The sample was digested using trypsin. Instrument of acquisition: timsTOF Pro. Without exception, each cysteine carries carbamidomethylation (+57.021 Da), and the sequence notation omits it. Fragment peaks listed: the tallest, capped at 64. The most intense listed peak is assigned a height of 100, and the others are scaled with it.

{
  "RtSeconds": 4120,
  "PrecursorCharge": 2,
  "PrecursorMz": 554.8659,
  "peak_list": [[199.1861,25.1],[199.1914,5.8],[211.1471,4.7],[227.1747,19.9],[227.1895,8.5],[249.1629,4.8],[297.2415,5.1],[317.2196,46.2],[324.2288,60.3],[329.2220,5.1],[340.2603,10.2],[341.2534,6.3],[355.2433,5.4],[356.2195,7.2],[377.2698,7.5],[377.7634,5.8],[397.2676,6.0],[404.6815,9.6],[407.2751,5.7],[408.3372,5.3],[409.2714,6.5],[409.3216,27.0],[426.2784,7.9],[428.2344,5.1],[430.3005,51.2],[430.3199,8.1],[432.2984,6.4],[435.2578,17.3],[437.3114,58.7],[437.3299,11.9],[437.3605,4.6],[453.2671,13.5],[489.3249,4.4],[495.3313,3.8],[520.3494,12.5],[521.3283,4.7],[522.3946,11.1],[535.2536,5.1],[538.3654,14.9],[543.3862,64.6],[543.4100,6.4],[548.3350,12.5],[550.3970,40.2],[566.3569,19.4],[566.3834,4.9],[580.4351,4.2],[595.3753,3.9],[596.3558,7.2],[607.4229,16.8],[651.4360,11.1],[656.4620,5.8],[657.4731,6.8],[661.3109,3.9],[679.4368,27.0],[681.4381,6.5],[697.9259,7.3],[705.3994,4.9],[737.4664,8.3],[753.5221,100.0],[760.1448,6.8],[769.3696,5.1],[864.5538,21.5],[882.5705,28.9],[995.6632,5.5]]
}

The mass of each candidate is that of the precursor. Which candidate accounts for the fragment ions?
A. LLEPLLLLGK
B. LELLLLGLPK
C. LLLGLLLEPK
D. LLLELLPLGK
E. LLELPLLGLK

It's A: LLEPLLLLGK.

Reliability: 0.99
Identified fragments:
- 227.1747: b2+
- 317.2196: y3+
- 324.2288: int(PLL)
- 340.2603: int(LLL)
- 356.2195: b3+
- 377.2698: y7++
- 430.3005: y4+
- 435.2578: b4-H2O+
- 437.3114: int(PLLL)
- 453.2671: b4+
- 489.3249: y9-H2O++
- 543.3862: y5+
- 548.3350: b5-H2O+
- 550.3970: int(PLLLL)
- 566.3569: b5+
- 656.4620: y6+
- 679.4368: b6+
- 753.5221: y7+
- 864.5538: y8-H2O+
- 882.5705: y8+
- 995.6632: y9+